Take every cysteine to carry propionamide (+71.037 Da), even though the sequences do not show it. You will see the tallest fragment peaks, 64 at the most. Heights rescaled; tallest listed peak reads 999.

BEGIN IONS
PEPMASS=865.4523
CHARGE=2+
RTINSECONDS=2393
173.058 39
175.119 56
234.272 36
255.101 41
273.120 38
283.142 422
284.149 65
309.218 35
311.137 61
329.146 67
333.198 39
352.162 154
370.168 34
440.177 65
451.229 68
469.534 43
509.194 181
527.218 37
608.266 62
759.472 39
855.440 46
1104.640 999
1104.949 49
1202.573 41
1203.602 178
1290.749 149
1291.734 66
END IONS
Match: [+27.9949]-EPGQSVPTFAVTSLLR 40%
Precursor neutral mass: 1728.890 Da
Matched peaks:
y1	175.12
y7	759.47
y10	1104.64
y12	1290.75
b2	255.10
b4	440.18
b5	527.22
b5-H2O	509.19
b6-H2O	608.27
internal GQS	273.12
internal PGQ	283.14

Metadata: Digest: trypsin. Recorded with HCD fragmentation (instrument: Orbitrap Exploris 240).